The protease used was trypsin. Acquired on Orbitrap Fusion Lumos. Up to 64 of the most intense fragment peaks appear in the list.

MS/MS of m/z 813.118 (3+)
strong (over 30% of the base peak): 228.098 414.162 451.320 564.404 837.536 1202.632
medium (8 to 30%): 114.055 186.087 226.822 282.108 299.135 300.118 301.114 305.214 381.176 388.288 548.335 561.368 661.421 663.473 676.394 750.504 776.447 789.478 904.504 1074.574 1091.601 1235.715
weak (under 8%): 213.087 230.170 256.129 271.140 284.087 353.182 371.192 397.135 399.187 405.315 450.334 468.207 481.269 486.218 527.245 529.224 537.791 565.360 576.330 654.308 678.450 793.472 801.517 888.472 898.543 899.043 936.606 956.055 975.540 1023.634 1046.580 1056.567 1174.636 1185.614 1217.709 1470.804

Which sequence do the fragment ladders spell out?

Precursor m/z 813.118 at 3+ works out to 2436.332 Da neutral mass.

Take water plus a proton (19.018) as the start and read the y series from the C-terminus:
y1 451.320: +432.302 = K(+304.21)
y2 564.404: +113.084 = L/I
y3 663.473: +99.069 = V
y4 750.504: +87.031 = S
y5 837.536: +87.032 = S
y6 936.606: +99.070 = V
y7 1023.634: +87.028 = S
y9 1235.715: +212.081 = a gap that fits D + P (order open)
From the last y ion to the whole peptide (MH+): 1201.62 = a stretch that the mass alone does not identify

From a start of one proton (1.007), the b ions read from the N-terminal end:
b1 114.055: +113.048 = A with the terminal +42.01
b2 228.098: +114.043 = N
b3 299.135: +71.037 = A
b4 414.162: +115.027 = D
b5 527.245: +113.083 = L/I
b7 1074.574: +547.329 = a gap that fits D + K(+304.21) (order open)
b8 1202.632: +128.058 = Q

These steps get as far as (ac)-ANADL[547.329]Q[212.081]SVSSVLK(tmtpro), leaving the gaps open. L = Leu or Ile.

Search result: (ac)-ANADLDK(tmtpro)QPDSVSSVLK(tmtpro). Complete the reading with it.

DK(tmtpro) accounts for the 547.329 gap (calc. 547.329).
PD accounts for the 212.081 gap (calc. 212.080).
The whole peptide comes to 2436.336 Da, against 2436.332 measured.

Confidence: high, 99%
Matched peaks: [(114.055, "b1"), (186.087, "internal-NA"), (213.087, "internal-PD"), (228.098, "b2"), (271.140, "a3"), (282.108, "b3-NH3"), (299.135, "b3"), (300.118, "internal-PDS"), (301.114, "internal-NAD"), (305.214, "tag ion"), (397.135, "b4-NH3"), (399.187, "internal-PDSV"), (414.162, "b4"), (451.320, "y1"), (486.218, "internal-PDSVS"), (527.245, "b5"), (537.791, "b7 2+"), (548.335, "internal-DK(tmtpro)"), (561.368, "internal-K(tmtpro)Q"), (564.404, "y2"), (661.421, "internal-LDK(tmtpro)"), (663.473, "y3"), (676.394, "internal-DK(tmtpro)Q"), (750.504, "y4"), (776.447, "internal-DLDK(tmtpro)"), (789.478, "internal-LDK(tmtpro)Q"), (837.536, "y5"), (898.543, "y11 2+"), (899.043, "y11 2+ isotope"), (936.606, "y6"), (956.055, "y12 2+"), (1023.634, "y7"), (1046.580, "a7"), (1056.567, "b7-H2O"), (1074.574, "b7"), (1174.636, "a8"), (1185.614, "b8-NH3"), (1202.632, "b8"), (1217.709, "y9-H2O"), (1235.715, "y9")]